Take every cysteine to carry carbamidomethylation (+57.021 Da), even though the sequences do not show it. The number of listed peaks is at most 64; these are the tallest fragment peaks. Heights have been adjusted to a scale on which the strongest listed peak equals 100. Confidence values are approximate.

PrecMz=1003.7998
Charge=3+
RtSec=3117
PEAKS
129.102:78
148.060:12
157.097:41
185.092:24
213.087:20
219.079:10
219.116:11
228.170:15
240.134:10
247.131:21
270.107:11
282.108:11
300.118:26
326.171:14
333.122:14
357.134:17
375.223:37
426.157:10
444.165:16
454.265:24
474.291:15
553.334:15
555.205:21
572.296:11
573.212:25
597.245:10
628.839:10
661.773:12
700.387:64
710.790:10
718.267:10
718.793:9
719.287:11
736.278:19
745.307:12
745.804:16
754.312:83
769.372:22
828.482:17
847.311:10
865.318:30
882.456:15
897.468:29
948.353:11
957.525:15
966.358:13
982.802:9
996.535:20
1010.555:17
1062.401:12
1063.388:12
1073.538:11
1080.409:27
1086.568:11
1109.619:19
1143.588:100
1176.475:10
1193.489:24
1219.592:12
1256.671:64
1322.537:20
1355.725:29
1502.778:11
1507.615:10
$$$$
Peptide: PSDGSEYETNLENAM(ox)VIGEEKPEVKVE
Reliability: low, 50%
Other candidates: SPDGSEYETNLENAM(ox)VIGEEKPEVKVE (very low, 25%); none of these (very low, 25%)
Labelled peaks (best match):
ion	m/z
y1	148.060
a2	157.097
b2	185.092
AM(ox) internal	219.079
VK internal	228.170
y2	247.131
b3-H2O	282.108
b3	300.118
PEV internal	326.171
NAM(ox) internal	333.122
y3	375.223
b5-H2O	426.157
KPEV internal	454.265
y4	474.291
PEVKV internal	553.334
b6-H2O	555.205
y10 2+	572.296
b6	573.212
y11 2+	628.839
y6	700.387
b7-H2O	718.267
b7	736.278
y7	828.482
b8-H2O	847.311
b8	865.318
b9-H2O	948.353
y8	957.525
b9	966.358
b10-H2O	1062.401
b10-NH3	1063.388
b10	1080.409
y9	1086.568
y10	1143.588
b11-NH3	1176.475
b11	1193.489
y11	1256.671
b12	1322.537
y13	1502.778
b14	1507.615

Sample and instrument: Sample details: organism: Metallosphaera javensis and Candidatus Micrarchaeota ARM-1; material: whole cells; treatment: co-culture with symbiont ARM-1. Proteolysis was carried out with trypsin. Instrument: Orbitrap Exploris 480 (fragmentation by HCD).